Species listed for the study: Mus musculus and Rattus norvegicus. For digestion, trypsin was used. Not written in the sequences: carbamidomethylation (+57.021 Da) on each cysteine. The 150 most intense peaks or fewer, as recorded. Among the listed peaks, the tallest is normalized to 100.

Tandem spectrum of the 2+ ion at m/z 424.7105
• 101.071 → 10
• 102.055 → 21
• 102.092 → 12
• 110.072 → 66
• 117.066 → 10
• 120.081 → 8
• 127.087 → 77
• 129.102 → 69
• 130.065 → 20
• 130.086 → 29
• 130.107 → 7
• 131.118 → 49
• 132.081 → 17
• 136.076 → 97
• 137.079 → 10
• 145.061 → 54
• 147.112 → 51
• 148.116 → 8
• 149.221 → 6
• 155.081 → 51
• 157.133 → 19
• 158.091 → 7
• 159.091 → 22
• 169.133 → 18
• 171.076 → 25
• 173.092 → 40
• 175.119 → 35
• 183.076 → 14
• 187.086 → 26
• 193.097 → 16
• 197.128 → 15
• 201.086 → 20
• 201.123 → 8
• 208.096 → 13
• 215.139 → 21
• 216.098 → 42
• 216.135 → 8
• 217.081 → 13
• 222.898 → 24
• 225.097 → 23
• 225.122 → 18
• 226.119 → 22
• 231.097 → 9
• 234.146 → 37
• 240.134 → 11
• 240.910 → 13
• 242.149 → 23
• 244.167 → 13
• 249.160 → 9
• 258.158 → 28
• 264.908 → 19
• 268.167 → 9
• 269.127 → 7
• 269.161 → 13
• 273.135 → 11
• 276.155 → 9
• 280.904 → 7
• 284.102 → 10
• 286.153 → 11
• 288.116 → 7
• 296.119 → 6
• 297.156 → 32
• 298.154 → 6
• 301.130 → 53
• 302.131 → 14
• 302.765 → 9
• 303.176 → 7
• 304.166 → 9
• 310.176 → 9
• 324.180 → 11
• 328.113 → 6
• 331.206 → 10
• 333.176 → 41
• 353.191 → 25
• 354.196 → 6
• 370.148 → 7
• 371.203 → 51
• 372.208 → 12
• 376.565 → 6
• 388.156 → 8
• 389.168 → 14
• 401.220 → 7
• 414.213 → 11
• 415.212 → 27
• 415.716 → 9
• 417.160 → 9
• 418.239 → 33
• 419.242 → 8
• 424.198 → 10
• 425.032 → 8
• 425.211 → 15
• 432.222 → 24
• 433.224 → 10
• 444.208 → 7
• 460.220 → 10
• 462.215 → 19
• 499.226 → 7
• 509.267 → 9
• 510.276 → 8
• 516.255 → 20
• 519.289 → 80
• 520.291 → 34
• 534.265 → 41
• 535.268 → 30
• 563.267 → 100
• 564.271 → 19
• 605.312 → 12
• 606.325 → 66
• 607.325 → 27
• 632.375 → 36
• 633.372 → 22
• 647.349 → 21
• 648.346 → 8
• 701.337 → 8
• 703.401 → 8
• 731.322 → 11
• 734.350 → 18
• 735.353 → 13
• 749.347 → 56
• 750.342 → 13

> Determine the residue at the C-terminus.
K (lysine).

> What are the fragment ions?
102.06	immonium E
129.10	y1-H2O
130.09	y1-NH3
130.11	y1-H2O 13C
147.11	y1
148.12	y1 13C
159.09	immonium W
258.16	a2
273.14	y5-H2O²⁺
276.16	y2
286.15	b2
333.18	y3
444.21	y4-H2O
462.22	y4
516.26	b4
563.27	y5
564.27	y5 13C
731.32	y6-H2O
749.35	y6

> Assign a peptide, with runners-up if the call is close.
VWTEGEK [firm, 99%]